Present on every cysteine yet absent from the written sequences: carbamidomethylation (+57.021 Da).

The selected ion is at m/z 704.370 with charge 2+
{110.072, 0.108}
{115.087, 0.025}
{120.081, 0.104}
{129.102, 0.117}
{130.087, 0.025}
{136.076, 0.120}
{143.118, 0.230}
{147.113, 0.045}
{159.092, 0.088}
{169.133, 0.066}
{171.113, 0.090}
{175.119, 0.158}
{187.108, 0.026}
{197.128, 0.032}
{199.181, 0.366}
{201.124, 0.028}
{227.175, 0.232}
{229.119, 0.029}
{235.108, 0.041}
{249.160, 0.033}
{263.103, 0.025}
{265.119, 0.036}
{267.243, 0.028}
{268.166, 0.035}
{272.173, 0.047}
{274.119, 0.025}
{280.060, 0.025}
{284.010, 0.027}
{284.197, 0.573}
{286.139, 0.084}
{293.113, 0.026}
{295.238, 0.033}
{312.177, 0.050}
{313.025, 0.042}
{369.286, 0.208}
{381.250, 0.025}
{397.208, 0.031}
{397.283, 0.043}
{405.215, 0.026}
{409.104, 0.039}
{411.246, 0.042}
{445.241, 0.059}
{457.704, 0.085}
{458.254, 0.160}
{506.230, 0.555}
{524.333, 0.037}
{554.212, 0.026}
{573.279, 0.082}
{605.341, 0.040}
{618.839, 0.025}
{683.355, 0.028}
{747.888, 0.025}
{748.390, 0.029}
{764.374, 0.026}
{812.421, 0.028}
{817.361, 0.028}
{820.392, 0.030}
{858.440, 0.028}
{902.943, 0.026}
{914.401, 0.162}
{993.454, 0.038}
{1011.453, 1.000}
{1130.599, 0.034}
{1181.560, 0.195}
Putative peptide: LIGLPPEDDWPR
Confidence: almost certain, 99%
Lower-ranked matches: -
Modified residues: none | Theoretical neutral mass: 1406.7194 Da | Intensity explained: 71% | From protein: Cyclin-dependent kinase 4 (CDK4, P11802) | Protein positions: 229-240 | Species: Homo sapiens | Neutral mass: 1406.725 Da
Ion assignments:
1011.45  y8
284.20  b3
506.23  y8²⁺
199.18  a2
227.18  b2
143.12  internal IG-CO
369.29  a4
1181.56  y10
914.40  y7
458.25  y3
175.12  y1
171.11  internal IG
159.09  immonium W
457.70  y7²⁺
573.28  y4
272.17  y2
397.28  b4
268.17  internal GLP
554.21  internal PPEDD
381.25  internal IGLP

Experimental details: The material is from Homo sapiens. The data were collected using HCD fragmentation.